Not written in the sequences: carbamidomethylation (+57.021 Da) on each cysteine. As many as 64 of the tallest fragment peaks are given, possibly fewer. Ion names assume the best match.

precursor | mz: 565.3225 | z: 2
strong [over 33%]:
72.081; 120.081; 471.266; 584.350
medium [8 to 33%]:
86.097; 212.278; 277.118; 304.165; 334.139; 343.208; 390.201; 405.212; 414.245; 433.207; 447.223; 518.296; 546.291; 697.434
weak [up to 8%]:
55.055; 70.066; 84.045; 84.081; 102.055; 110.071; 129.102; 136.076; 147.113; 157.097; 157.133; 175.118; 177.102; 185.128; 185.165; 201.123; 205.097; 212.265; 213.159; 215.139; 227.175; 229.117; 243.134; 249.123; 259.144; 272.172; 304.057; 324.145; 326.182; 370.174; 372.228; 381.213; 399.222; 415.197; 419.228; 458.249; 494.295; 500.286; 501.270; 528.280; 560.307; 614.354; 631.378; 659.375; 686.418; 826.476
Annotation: 175.118 (y1 +R) | 343.208 (y3 +PA) | 414.245 (y4 +A) | 471.266 (y5 +G) | 584.350 (y6 +I) | 697.434 (y7 +I) | 826.476 (y8 +E) | 157.097 (b2 +VG) | 304.165 (b3 +F) | 433.207 (b4 +E) | 546.291 (b5 +I) | 659.375 (b6 +I) | 326.182 (y3-17) | 415.197 (b4-18) | 528.280 (b5-18) | 129.102 (a2) | 405.212 (a4) | 518.296 (a5) | 631.378 (a6) | 177.102 (internal-GF-28) | 205.097 (internal-GF) | 215.139 (internal-EI-28) | 227.175 (internal-II) | 243.134 (internal-EI) | 249.123 (internal-FE-28) | 277.118 (internal-FE) | 334.139 (internal-GFE) | 390.201 (internal-FEI) | 447.223 (internal-GFEI) | 70.066 (imm P) | 72.081 (imm V) | 84.045 (imm E-18) | 86.097 (imm L/I) | 102.055 (imm E) | 120.081 (imm F)
Peptide: VGFEIIGAPAR, confident
Mods: none; Elemental formula: C52H84N14O14; Matched intensity: 88%; Backbone bonds with an ion: 8 of 10; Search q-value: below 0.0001; Species: Cryptococcus neoformans; Observed mass: 1128.630 Da

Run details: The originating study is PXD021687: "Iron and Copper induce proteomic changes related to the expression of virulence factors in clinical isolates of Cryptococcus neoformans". The sample material stems from Cryptococcus neoformans VNI. The sample: strain: clinical isolate 2807 (VNI); material: cytoplasmic protein extract of yeast cells; medium: minimal medium. Peptides were generated by digestion with trypsin. Spectra were acquired on Q Exactive HF.